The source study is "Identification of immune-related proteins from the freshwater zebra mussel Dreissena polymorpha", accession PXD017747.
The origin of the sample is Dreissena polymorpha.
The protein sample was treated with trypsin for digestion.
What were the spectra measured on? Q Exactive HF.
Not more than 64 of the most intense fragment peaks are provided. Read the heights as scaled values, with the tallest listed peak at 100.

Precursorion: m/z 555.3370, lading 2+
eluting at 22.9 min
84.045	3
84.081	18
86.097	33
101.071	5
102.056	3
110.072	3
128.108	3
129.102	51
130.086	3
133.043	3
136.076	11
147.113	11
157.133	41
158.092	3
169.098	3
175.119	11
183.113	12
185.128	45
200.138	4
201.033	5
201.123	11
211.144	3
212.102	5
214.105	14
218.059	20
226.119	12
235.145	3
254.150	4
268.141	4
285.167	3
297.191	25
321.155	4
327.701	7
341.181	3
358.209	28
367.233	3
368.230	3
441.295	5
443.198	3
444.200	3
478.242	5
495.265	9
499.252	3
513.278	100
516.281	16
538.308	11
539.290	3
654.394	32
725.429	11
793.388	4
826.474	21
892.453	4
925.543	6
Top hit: ALVTAPAKPNK (99%)
PTMs: none; Elemental formula: C50H88N14O14; Calculated mass: 1108.6604 Da; Precursor mass error: -0.9 ppm; Intensity explained: 52%; Source protein: Uncharacterized protein (DPMN_118122, A0A9D4JN80); Organism: Dreissena polymorpha; Neutral mass: 1108.659 Da; Order not fixed by the main ion series: A1-L2, P6-K8, P9-N10
Marked peaks:
* 84.081 = Imm-K-NH3
* 86.097 = Imm-L/I
* 129.102 = y1-H2O
* 130.086 = y1-NH3
* 147.113 = y1
* 157.133 = a2
* 185.128 = b2
* 297.191 = PAK internal
* 327.701 = y6 2+
* 341.181 = y3-NH3
* 358.209 = y3
* 367.233 = b4-H2O
* 368.230 = APAK internal
* 654.394 = y6
* 725.429 = y7
* 826.474 = y8
* 925.543 = y9